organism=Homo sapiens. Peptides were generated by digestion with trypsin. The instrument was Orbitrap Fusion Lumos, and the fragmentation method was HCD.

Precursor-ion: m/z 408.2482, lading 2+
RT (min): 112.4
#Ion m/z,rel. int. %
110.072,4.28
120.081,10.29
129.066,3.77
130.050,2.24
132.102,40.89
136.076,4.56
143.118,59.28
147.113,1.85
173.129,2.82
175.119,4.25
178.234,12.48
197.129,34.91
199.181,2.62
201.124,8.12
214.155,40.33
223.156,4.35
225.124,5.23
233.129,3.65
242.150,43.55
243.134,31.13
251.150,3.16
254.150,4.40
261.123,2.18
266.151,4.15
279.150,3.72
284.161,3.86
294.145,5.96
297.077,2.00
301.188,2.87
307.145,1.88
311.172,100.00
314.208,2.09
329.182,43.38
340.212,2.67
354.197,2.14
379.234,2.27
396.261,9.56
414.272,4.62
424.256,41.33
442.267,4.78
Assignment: [Carbamidomethyl]-LASLIEI
Confidence: toss-up
Observed mass: 814.482 Da
Peak labels:
y1: 132.102
a1: 143.118
internal SL-CO: 173.129
internal SL: 201.124
a2: 214.155
b2: 242.150
y2-H2O: 243.134
a3: 301.188
b3-H2O: 311.172
internal SLI: 314.208
b3: 329.182
a4: 414.272
b4-H2O: 424.256
b4: 442.267